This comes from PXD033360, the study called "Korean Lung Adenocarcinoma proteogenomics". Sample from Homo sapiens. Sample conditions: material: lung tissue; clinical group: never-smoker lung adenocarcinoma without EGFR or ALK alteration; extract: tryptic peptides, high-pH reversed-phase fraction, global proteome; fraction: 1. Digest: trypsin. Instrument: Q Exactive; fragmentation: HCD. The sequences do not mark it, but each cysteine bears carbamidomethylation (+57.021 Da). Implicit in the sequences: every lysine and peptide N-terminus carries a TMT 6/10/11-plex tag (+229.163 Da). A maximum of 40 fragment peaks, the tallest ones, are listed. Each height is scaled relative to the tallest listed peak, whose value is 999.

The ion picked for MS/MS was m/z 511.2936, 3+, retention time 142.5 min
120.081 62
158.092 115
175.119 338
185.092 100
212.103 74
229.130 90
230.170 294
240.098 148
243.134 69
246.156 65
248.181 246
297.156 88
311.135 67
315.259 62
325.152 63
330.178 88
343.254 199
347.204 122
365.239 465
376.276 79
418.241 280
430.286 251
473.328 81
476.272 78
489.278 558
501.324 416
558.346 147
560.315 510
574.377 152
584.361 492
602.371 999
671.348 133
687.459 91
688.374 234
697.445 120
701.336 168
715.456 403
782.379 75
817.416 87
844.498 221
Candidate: LSATLEQAAATAR
Probability: 99%
Modified residues: only the fixed ones; Share of listed intensity explained: 78%; Protein match: Epiplakin (EPPK1, P58107); Protein's organism: Homo sapiens; Precursor neutral mass: 1530.859 Da; Stretches of unproven order: none
Annotated peaks:
- 158.092: y(1)-NH3
- 175.119: y(1)
- 229.130: y(2)-NH3
- 230.170: tag ion
- 243.134: internal LE
- 246.156: y(2)
- 315.259: a(1)
- 330.178: y(3)-NH3
- 343.254: b(1)
- 347.204: y(3)
- 418.241: y(4)
- 430.286: b(2)
- 473.328: a(3)
- 489.278: y(5)
- 501.324: b(3)
- 560.315: y(6)
- 574.377: a(4)
- 584.361: b(4)-H2O
- 602.371: b(4)
- 671.348: y(7)-NH3
- 687.459: a(5)
- 688.374: y(7)
- 697.445: b(5)-H2O
- 715.456: b(5)
- 817.416: y(8)
- 844.498: b(6)